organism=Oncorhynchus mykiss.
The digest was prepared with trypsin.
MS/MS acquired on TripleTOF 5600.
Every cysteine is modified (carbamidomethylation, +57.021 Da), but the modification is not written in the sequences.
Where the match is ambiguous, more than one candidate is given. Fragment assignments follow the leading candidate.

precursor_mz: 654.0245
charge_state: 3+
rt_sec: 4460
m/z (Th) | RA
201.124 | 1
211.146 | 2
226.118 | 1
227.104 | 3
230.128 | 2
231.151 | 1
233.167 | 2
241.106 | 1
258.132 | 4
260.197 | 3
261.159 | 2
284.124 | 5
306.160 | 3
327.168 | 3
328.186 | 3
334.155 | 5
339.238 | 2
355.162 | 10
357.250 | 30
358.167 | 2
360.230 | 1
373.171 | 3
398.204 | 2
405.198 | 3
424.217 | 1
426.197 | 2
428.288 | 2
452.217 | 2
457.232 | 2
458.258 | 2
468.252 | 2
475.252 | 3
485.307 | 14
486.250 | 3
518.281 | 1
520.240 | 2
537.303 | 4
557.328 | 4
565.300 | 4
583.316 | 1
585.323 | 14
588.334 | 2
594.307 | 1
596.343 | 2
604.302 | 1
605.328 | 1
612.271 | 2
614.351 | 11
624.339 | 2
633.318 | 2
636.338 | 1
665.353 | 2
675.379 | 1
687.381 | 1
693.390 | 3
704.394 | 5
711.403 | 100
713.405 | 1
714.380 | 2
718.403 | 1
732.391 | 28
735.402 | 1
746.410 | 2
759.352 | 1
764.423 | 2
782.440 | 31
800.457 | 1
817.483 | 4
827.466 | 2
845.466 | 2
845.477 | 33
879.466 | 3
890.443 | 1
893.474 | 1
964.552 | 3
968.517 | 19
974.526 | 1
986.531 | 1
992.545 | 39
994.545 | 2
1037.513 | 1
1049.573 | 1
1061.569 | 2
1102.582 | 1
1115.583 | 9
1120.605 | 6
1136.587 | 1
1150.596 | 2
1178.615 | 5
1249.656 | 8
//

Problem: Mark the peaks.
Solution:
260.197,y2 +LK
357.250,y3 +P
428.288,y4 +A
485.307,y5 +G
614.351,y6 +E
711.403,y7 +P
782.440,y8 +A
968.517,y9 +W
1115.583,y10 +F
373.171,b3 +KED
486.250,b4 +L
585.323,b5 +V
732.391,b6 +F
845.477,b7 +I
992.545,b8 +F
1178.615,b9 +W
1249.656,b10 +A
339.238,y3-H2O
596.343,y6-H2O
693.390,y7-H2O
764.423,y8-H2O
355.162,b3-H2O
714.380,b6-H2O
827.466,b7-H2O
974.526,b8-H2O
665.353,b11-NH3 2+
458.258,a4
557.328,a5
704.394,a6
817.483,a7
964.552,a8
211.146,internal-PL
226.118,internal-GAP
227.104,internal-PE
261.159,internal-FI
284.124,internal-PEG
306.160,internal-FW-CO
328.186,internal-DLV
334.155,internal-FW
360.230,internal-LVF
452.217,internal-PEGAP
457.232,internal-EDLV
475.252,internal-DLVF
565.300,internal-PEGAPL
594.307,internal-FIFW

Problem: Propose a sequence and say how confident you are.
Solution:
1) KEDLVFIFWAPEGAPLK, probability 0.99

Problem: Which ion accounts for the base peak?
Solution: It is y7 at m/z 711.403: the last 7 residues (PEGAPLK), charge 1+.

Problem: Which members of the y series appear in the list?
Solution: y2, y3, y4, y5, y6, y7, y8, y9 and y10.

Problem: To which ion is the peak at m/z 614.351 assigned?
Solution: Ion y6 is the peak at m/z 614.351: the last 6 residues (EGAPLK), charge 1+.

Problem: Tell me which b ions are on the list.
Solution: b3, b4, b5, b6, b7, b8, b9 and b10.